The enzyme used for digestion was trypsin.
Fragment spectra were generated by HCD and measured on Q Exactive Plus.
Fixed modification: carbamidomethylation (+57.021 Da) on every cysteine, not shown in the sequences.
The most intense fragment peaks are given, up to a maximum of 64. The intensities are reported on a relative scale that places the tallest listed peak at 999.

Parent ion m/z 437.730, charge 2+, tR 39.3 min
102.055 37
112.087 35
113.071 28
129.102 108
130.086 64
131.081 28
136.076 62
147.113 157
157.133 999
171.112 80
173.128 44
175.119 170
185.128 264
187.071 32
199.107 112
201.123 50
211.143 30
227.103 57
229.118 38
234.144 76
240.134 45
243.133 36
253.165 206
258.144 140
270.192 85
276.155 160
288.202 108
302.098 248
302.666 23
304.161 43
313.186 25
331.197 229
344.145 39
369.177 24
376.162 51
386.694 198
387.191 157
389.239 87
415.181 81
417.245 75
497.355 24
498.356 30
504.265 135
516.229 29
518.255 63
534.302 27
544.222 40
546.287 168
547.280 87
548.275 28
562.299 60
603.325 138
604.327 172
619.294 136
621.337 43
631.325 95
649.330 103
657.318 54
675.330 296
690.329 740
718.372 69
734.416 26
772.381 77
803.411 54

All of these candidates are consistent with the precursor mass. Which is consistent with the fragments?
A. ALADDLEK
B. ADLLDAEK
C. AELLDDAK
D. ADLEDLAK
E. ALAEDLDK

The peptide is ALADDLEK (A). Per candidate, the matched b and y ions number 8 for A, 4 for B, 3 for C, 5 for D and 5 for E.

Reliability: confident
Labelled peaks:
y1: 147.11
y2: 276.16
y3: 389.24
y4: 504.27
y5: 619.29
y6: 690.33
y7: 803.41
b2: 185.13
y1-H2O: 129.10
y1-NH3: 130.09
y2-H2O: 258.14
a2: 157.13
AD internal: 187.07
DL-CO internal: 201.12
DL internal: 229.12
LE internal: 243.13
ADD internal: 302.10
DDL internal: 344.15
LADD internal: 415.18
immonium E: 102.06